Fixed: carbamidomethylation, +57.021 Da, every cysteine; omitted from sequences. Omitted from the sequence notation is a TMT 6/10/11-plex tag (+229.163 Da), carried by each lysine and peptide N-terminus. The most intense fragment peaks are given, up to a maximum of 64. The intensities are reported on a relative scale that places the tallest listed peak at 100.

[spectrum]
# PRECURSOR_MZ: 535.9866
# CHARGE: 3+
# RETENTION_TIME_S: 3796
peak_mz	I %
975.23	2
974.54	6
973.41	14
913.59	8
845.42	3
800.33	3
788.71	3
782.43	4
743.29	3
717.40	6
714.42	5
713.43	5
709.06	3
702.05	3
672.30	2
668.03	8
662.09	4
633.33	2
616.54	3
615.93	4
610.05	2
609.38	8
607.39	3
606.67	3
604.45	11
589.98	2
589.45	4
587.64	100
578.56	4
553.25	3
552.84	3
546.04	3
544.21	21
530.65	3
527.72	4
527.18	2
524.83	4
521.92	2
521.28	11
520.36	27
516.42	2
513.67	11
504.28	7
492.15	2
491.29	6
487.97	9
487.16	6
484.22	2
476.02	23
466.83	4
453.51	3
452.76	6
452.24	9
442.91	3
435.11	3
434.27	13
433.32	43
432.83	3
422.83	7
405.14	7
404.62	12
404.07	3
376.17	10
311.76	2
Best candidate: ALLEGMEISGK
Confidence: firm, 99%
Modified residues: only the fixed ones; Molecular formula: C65[13C]8H126N14[15N]2O21S; Error: +10.4 ppm; Intensity explained: 54%; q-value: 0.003; Source protein: Protein YdgA (ydgA, P77804); Location: 252-262; Organism: Escherichia coli; Precursor neutral mass: 1604.938 Da; Specificity: one end was not made by the enzyme; Order not fixed by the main ion series: A1-E4, M6-E7
Fragment annotation: 376.17 (y1), 433.32 (y2), 520.36 (y3), 633.33 (y4), 476.02 (y7++), 713.43 (b5), 973.41 (b7), 544.21 (b8++), 587.64 (b9++), 434.27 (y2 M+1), 521.28 (y3 M+1), 974.54 (b7 M+1)

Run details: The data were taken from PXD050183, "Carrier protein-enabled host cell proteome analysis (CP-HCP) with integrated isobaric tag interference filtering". The sample was obtained from Escherichia coli. Experimental condition: strain: DH5-alpha; material: cell lysate digest; medium: LB broth. The digesting enzyme was trypsin. Fragmentation: CID; instrument: Orbitrap Fusion. Low-resolution MS/MS; allow 0.5 m/z on fragment masses.